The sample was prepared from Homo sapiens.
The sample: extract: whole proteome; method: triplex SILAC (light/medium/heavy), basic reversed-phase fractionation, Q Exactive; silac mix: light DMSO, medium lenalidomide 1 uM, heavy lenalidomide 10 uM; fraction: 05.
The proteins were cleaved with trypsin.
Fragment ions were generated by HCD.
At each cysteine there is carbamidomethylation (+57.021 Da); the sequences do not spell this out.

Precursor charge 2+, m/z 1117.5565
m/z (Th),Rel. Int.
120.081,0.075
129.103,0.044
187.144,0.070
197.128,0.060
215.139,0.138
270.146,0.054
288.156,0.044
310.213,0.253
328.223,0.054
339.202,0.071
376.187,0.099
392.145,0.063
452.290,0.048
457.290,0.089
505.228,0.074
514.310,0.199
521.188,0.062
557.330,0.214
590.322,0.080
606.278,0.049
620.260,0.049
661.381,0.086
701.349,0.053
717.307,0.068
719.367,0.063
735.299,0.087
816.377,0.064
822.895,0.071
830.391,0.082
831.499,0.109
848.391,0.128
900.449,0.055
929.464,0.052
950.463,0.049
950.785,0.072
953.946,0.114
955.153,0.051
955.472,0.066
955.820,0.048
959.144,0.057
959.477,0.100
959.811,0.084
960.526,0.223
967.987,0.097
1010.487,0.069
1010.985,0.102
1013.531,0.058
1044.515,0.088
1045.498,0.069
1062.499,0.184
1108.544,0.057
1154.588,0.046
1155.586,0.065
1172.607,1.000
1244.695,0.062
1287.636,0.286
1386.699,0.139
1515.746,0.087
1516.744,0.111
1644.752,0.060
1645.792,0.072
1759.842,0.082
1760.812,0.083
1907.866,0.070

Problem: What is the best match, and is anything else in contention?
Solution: LTIFDEEVDPDEGLFGPGRK (confident, 99%)

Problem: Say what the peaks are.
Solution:
457.290: y4
514.310: y5
661.381: y6
960.526: y9
1172.607: y11
1287.636: y12
1386.699: y13
1515.746: y14
822.895: y15++
953.946: y17++
1010.487: y18++
215.139: b2
328.223: b3
590.322: b5
719.367: b6
1062.499: b9
129.103: y1-H2O
1154.588: y11-H2O
1155.586: y11-NH3
197.128: b2-H2O
310.213: b3-H2O
701.349: b6-H2O
830.391: b7-H2O
929.464: b8-H2O
187.144: a2
1108.544: precursor-H2O++
376.187: internal-IFD
392.145: internal-FDE
505.228: internal-IFDE
521.188: internal-FDEE
120.081: F immonium
1010.985: y18++ iso1
1516.744: y14 iso1

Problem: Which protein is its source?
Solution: HCLS1-binding protein 3 (HS1BP3, Q53T59), residues 228 to 247.

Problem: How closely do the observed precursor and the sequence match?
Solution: With a calculated m/z of 1117.5524, the error comes to +3.7 ppm.

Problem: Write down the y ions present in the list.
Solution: y4, y5, y6, y9, y11, y12, y13, y14, y15, y17 and y18.